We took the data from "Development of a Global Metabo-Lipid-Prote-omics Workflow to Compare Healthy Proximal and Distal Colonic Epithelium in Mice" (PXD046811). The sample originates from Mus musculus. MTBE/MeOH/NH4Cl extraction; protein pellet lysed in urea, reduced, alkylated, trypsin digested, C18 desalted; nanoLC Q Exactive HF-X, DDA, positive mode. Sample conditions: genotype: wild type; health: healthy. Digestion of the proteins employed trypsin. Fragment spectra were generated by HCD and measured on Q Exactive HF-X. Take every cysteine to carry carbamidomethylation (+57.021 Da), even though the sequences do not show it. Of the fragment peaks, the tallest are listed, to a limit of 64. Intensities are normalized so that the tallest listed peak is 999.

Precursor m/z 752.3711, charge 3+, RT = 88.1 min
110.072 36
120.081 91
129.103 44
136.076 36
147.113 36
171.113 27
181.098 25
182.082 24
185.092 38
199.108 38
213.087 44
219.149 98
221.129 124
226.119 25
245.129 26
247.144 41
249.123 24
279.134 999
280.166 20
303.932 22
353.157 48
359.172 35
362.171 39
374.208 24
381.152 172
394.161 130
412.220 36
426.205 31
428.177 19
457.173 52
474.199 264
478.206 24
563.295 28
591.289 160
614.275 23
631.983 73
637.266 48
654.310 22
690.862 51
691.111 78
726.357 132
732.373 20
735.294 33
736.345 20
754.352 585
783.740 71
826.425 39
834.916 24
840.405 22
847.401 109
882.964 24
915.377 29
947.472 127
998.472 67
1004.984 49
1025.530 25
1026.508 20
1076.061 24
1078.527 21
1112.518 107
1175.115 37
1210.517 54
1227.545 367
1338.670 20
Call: VFDPQSDKPSKWWTCFVK
Posterior probability: 0.90
Alternative assignments: nothing close
Calculated mass: 2254.0881 Da; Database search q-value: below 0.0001; Taxon: Mus musculus; Residues the ladder does not order: P4-Q5, S6-K8, P9-W12, W13-V17
Explained peaks: 120.081 imm F, 129.103 y1-18, 147.113 y1, 219.149 a2, 247.144 b2, 362.171 b3, 631.983 y15(3+), 834.916 y13(2+), 840.405 y6, 947.472 y15(2+), 1004.984 y16(2+), 1078.527 y17(2+), 1338.670 y10
Likely also present: DAGHPLYPFNDPY, charge 2, m/z 753.34; its peaks: 182.082 y1, 279.134 y2, 381.152 b4, 394.161 y3, 478.206 b5, 591.289 b6, 754.352 b7, 998.472 b9, 1112.518 b10, 1227.545 b11